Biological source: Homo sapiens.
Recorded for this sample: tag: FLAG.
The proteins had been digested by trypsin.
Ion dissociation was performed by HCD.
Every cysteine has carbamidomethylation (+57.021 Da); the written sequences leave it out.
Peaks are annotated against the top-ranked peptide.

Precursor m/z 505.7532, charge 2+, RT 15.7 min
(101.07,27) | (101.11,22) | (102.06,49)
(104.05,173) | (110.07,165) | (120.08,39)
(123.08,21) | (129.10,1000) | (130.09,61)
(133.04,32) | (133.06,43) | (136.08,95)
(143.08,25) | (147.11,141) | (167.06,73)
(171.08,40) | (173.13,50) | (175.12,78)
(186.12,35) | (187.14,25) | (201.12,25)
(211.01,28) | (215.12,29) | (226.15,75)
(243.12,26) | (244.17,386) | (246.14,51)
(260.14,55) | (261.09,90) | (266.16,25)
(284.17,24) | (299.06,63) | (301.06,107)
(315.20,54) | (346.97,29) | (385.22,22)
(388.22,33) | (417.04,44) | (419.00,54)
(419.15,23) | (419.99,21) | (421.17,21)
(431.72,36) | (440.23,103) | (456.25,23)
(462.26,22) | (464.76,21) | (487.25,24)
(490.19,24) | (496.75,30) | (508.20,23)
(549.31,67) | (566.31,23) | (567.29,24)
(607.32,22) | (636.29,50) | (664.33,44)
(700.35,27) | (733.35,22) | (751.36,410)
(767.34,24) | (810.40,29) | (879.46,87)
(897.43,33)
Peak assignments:
  101.11 Imm-K
  104.05 Imm-M
  120.08 Imm-F
  129.10 y1-H2O
  130.09 y1-NH3
  147.11 y1
  226.15 y2-H2O
  243.12 b2-NH3
  244.17 y2
  260.14 b2
  315.20 y3
  421.17 int. DSFA
  431.72 y8-NH3(2+)
  440.23 y8(2+)
  496.75 prec-H2O(2+)
  549.31 y5
  664.33 y6
  733.35 y7-H2O
  751.36 y7
  767.34 b7
  879.46 y8
Candidate sequences:
* MKSDSFAPK - 99%
Modifications: none
Bonds covered: 7 of 8
Protein: Thyroid hormone receptor-associated protein 3 (THRAP3, Q9Y2W1)
Location: 388-396
Taxon: Homo sapiens
Observed mass: 1009.492 Da